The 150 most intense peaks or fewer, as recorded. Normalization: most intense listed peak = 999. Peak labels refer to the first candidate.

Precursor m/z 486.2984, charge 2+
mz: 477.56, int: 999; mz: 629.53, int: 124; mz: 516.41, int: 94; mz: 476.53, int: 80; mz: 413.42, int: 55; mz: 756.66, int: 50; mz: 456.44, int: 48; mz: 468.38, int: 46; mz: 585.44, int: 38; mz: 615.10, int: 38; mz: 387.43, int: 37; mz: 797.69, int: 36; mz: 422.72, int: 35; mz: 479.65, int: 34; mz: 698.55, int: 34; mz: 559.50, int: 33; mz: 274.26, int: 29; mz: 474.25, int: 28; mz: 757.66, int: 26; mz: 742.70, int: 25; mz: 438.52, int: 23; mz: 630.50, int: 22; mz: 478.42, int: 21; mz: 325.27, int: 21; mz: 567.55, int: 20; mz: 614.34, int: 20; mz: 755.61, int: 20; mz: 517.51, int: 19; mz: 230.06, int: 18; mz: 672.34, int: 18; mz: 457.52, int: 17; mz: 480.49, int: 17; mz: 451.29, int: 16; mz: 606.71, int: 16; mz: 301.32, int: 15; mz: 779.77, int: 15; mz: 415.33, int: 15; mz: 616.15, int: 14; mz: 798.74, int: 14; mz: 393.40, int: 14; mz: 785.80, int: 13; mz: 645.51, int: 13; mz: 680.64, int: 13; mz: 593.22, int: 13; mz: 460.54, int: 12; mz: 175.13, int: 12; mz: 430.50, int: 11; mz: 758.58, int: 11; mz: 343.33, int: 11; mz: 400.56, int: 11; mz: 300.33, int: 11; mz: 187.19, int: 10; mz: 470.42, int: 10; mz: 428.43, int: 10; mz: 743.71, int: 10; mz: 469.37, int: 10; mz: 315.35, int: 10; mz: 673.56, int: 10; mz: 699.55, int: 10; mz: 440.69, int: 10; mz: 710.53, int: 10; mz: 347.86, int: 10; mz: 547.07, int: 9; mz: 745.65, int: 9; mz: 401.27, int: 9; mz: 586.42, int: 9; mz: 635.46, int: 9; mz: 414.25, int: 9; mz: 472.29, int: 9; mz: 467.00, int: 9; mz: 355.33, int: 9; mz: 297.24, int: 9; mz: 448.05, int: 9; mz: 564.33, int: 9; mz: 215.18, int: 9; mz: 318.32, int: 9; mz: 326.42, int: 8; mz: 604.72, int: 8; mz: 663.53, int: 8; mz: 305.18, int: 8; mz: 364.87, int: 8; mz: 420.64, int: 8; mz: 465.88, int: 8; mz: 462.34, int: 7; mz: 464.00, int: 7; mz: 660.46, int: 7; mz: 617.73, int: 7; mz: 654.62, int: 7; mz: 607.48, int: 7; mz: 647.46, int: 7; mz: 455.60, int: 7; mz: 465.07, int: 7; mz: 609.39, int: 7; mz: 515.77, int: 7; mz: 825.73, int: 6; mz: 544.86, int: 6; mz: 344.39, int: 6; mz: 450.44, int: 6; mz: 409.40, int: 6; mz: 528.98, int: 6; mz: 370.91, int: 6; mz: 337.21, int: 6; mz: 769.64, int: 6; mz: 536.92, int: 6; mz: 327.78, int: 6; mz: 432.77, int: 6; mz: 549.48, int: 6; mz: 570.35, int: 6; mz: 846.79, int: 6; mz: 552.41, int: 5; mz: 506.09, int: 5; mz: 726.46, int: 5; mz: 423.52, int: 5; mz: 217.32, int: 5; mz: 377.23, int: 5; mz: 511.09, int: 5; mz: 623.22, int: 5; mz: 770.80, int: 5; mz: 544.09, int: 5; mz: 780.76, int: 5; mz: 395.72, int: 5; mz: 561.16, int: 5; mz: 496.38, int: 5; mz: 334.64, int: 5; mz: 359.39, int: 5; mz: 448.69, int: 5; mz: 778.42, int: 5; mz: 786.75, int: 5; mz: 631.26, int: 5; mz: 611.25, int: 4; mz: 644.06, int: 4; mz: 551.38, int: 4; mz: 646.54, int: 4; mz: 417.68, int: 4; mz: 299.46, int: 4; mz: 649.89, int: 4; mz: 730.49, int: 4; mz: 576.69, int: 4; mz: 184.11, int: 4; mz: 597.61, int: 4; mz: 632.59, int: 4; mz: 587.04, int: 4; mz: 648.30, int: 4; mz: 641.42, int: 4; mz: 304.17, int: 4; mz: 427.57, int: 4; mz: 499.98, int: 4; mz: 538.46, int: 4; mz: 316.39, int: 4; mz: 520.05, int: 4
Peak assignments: [(274.26, "y(2) +VR"), (387.43, "y(3) +L"), (516.41, "y(4) +E"), (629.53, "y(5) +L"), (742.70, "y(6) +L"), (456.44, "b(5)"), (585.44, "b(6) +E"), (698.55, "b(7) +L"), (797.69, "b(8) +V"), (413.42, "y(7)-H2O^2+"), (325.27, "b(4)-H2O"), (438.52, "b(5)-H2O"), (567.55, "b(6)-H2O"), (477.56, "p-H2O^2+"), (457.52, "b(5) isotope"), (517.51, "y(4) isotope"), (586.42, "b(6) isotope"), (630.50, "y(5) isotope"), (699.55, "b(7) isotope"), (743.71, "y(6) isotope"), (798.74, "b(8) isotope")]
Likeliest peptide: AGTLLELVR
Est. probability: 99%
Modifications: none; Calculated mass: 970.5811 Da; Mass error: +1.1 ppm; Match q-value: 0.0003; Precursor neutral mass: 970.582 Da; Stretches of unproven order: A1-T3

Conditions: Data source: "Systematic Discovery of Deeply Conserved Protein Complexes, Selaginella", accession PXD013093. The sample originates from Selaginella moellendorffii. The peptides result from digestion with trypsin. Acquisition was done on Orbitrap Fusion Lumos. The fragment scans are low resolution (about ±0.5 m/z).